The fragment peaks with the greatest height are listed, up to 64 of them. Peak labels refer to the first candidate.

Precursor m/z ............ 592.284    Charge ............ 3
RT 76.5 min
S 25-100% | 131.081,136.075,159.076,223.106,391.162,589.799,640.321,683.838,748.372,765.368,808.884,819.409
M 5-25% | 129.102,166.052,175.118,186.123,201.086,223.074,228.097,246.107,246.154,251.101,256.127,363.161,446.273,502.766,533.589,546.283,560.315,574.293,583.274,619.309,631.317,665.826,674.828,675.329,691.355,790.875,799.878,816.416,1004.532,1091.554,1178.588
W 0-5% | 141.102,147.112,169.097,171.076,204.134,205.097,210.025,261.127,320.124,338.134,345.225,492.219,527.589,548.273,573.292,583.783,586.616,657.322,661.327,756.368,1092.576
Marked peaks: 683.838 -> y13++, 808.884 -> y15++, 131.081 -> a2+, 159.076 -> b2+, 819.409 -> y8+, 748.372 -> y7+, 640.321 -> y12++, 223.106 -> int(SY-CO), 765.368 -> y14++, 391.162 -> b4-H2O+, 589.799 -> y11++, 136.075 -> Y immonium, 246.107 -> b3+, 546.283 -> y10++, 251.101 -> int(SY), 560.315 -> y5+, 502.766 -> y9++, 175.118 -> y1+, 228.097 -> b3-H2O+, 1178.588 -> y11+, 675.329 -> y13-NH3++, 1004.532 -> y9+, 691.355 -> y6+, 799.878 -> y15-H2O++, 1091.554 -> y10+, 246.154 -> y2+, 674.828 -> y13-H2O++, 446.273 -> y4+, 631.317 -> y12-H2O++, 338.134 -> int(SYS), 756.368 -> y14-H2O++, 345.225 -> y3+, 320.124 -> int(SYS-H2O)
ID: SASYSTSSK[Carbamidomethyl]AGMNTVAR
Estimated confidence: 90%
Theoretical neutral mass: 1773.8316 Da
Explained intensity: 82%
Bonds covered: 15 of 16
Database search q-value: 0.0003
Observed mass: 1773.830 Da
Order not fixed by the main ion series: S1-A2

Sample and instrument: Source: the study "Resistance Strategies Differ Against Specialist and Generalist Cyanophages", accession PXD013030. Proteins were proteolysed with trypsin. The mass spectrometer used was Q Exactive, with HCD as the fragmentation method.